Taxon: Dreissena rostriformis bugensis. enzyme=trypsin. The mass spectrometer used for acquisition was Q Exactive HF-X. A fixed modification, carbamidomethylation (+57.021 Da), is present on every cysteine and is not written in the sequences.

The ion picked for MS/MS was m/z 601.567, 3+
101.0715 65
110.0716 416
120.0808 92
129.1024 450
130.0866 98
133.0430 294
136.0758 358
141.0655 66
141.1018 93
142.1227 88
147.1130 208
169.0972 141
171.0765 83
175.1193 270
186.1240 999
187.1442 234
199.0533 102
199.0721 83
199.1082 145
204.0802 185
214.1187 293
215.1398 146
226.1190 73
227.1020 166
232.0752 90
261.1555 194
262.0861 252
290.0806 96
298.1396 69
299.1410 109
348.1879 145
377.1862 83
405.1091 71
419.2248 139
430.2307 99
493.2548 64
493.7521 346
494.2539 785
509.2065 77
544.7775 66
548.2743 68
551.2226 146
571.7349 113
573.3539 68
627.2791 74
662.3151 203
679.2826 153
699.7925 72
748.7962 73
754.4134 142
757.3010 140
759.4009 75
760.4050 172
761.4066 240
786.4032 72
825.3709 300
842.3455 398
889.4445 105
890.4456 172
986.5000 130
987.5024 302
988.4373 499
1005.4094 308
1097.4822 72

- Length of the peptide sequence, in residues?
  14 amino acid residues.

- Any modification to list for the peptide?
  No modification to report.

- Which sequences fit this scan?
  CEDAANHYYQCTDR [very high]

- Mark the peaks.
  y1 +R at 175.1193, y4 +CTD at 551.2226, y5 +Q at 679.2826, y6 +Y at 842.3455, y7 +Y at 1005.4094, y8²⁺ +H at 571.7349, y11²⁺ +AAN at 699.7925, y12²⁺ +D at 757.3010, b2 +CE at 290.0806, b3 +D at 405.1091, y12-NH3²⁺ at 748.7962, a1 at 133.0430, a2 at 262.0861, immonium Q at 101.0715, immonium H at 110.0716, immonium Y at 136.0758

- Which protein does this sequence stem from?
  Uncharacterized protein (DPMN_176532, A0A9D4E9N2, Dreissena polymorpha), residues 1572 to 1585.

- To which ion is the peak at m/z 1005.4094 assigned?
  That peak, m/z 1005.4094, is y7: the last 7 residues (YYQCTDR), charge 1+.

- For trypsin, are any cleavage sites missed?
  None.